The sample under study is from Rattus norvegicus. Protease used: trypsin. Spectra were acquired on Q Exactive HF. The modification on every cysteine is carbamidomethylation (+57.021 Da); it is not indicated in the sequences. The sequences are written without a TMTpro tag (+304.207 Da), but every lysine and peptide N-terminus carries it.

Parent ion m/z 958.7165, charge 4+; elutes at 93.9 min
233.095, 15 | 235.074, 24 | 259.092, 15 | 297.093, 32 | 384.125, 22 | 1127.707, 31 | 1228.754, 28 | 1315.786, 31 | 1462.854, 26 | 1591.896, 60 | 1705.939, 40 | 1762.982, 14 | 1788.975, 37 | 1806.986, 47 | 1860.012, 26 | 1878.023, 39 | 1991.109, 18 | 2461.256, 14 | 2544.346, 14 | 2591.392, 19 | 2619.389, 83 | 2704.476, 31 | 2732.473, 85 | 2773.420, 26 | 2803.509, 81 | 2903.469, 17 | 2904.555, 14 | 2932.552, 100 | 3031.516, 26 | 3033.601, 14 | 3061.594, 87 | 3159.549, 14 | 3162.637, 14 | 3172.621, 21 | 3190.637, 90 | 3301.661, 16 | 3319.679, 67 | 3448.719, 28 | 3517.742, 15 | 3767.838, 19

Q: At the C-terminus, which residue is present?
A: That is methionine (M).

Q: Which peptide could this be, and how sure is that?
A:
#1 KYGGITSFENTAIEVDREIAEEEEESM(+15.99)M (prob. 0.85)
#2 KYGGITSFENTAIEVDREIAEEEEESMM(+15.99) (prob. 0.10)
Same sequence; the site is what is uncertain.

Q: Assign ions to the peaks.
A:
297.093: y2
384.125: y3
1127.707: b5
1228.754: b6
1315.786: b7
1462.854: b8
1591.896: b9
1705.939: b10
1806.986: b11
1878.023: b12
1991.109: b13
2619.389: b18
2732.473: b19
2803.509: b20
2932.552: b21
3061.594: b22
3190.637: b23
3319.679: b24
3448.719: b25
233.095: y2-64
1788.975: b11-18
1860.012: b12-18
3172.621: b23-18
3301.661: b24-18
3517.742: b26-18
2591.392: a18
2704.476: a19
2904.555: a21
3033.601: a22
3162.637: a23
235.074: int(SM(+15.99))
259.092: int(EE)

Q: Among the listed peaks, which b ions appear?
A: b5, b6, b7, b8, b9, b10, b11, b12, b13, b18, b19, b20, b21, b22, b23, b24 and b25.